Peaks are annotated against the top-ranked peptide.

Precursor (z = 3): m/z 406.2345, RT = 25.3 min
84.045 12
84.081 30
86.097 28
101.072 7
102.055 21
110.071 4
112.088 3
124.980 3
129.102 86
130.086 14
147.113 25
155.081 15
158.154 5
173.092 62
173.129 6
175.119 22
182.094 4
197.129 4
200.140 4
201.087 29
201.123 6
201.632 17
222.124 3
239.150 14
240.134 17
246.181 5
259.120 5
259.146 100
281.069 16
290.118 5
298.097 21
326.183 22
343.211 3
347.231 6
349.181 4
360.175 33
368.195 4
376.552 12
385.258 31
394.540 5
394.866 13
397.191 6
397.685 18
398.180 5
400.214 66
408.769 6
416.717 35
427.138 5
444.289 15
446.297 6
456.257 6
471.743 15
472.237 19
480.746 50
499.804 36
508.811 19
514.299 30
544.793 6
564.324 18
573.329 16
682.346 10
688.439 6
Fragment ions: 129.102 [y1-18]; 173.092 [a2]; 499.804 [y9-18(2+)]; 84.081 [immonium K-17]; 201.087 [b2]; 147.113 [y1]; 102.055 [immonium E]; 508.811 [y9(2+)]; 564.324 [y10-18(2+)]; 573.329 [y10(2+)]; 444.289 [y8(2+)]; 130.086 [y1-17]; 84.045 [immonium E-18]; 347.231 [y3]; 446.297 [y4]; 408.769 [y7(2+)]; 688.439 [y6]; 246.181 [y2]
Best match: AEEAKNKVTVK
Probability correct: 0.99
Mods: none; Chemical formula: C52H93N15O18; Calculated mass: 1215.6823 Da; Error: -0.5 ppm; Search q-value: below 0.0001; From protein: Putrescine-binding periplasmic protein SpuD (spuD, Q9I6J1); Location: 252-262; Order taken from the database: N6-K7

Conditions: The biological material was derived from Pseudomonas aeruginosa PAO1. The sample: strain: PAO1; material: cell lysate; medium: iron-starvation medium. Digestion: trypsin. Instrument | Q Exactive.